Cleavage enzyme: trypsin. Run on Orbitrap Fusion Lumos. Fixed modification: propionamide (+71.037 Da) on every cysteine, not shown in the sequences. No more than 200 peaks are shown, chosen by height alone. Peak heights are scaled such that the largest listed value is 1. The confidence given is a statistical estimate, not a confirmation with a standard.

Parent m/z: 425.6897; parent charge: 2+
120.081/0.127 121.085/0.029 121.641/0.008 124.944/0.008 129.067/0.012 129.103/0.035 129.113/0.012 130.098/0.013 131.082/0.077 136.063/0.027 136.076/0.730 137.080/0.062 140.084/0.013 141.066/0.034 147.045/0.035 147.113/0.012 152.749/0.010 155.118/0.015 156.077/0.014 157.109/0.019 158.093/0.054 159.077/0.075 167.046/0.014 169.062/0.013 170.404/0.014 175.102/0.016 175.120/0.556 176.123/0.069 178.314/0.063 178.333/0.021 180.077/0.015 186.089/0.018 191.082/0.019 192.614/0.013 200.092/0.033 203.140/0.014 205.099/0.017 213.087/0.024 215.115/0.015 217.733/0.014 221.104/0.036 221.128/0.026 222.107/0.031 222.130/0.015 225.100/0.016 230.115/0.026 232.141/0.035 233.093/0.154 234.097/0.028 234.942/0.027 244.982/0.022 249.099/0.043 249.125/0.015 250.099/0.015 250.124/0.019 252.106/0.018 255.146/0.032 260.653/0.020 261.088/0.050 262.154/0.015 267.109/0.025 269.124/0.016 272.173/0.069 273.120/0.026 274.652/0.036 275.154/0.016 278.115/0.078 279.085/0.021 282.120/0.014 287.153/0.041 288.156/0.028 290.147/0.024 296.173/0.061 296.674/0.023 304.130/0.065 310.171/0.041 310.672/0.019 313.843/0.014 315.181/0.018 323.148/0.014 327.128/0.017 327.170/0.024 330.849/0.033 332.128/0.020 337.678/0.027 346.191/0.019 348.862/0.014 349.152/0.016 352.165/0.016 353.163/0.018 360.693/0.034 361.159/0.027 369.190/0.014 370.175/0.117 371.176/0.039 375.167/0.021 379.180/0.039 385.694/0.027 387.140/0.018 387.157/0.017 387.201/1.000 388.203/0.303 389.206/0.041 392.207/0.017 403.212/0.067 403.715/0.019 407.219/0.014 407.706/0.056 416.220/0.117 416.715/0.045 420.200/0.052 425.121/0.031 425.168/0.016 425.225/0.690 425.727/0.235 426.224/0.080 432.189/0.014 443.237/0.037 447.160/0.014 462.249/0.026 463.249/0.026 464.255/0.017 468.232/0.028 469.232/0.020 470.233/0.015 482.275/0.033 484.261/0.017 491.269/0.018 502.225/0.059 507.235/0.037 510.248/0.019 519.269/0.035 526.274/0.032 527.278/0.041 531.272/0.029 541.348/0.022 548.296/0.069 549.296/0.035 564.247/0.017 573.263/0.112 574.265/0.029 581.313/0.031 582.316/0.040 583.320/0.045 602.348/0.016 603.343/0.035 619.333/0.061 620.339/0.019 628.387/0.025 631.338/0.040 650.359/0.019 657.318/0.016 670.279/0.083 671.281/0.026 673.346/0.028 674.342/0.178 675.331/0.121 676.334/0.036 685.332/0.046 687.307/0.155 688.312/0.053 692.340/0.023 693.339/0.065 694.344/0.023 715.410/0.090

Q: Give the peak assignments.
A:
y1 +R	175.120
y2 +D	290.147
y3 +P	387.201
y4 +D	502.225
y5 +A	573.263
y6 +N	687.307
b2 +YN	278.115
b3 +A	349.152
y1-H2O	157.109
y1-NH3	158.093
y2-NH3	273.120
y3-H2O	369.190
y3-NH3	370.175
y6-NH3	670.279
b2-NH3	261.088
b3-NH3	332.128
internal NA	186.089
internal DP	213.087
R immonium	129.113
Y immonium	136.076
Y immonium iso1	137.080
y1 iso1	176.123
y3-NH3 iso1	371.176
y3 iso1	388.203
y3 iso2	389.206
y5 iso1	574.265
y6-NH3 iso1	671.281
y6 iso1	688.312

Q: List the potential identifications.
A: YNADPDR
Conf.: 0.99
Other contenders: none

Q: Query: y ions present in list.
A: y1, y2, y3, y4, y5 and y6.

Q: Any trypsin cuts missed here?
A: No missed sites.

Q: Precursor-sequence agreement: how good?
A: The computed m/z is 425.6881; the error is therefore +3.7 ppm.

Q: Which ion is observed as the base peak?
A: The identity of the m/z 387.201 peak is y3: the last 3 residues (PDR), charge 1+.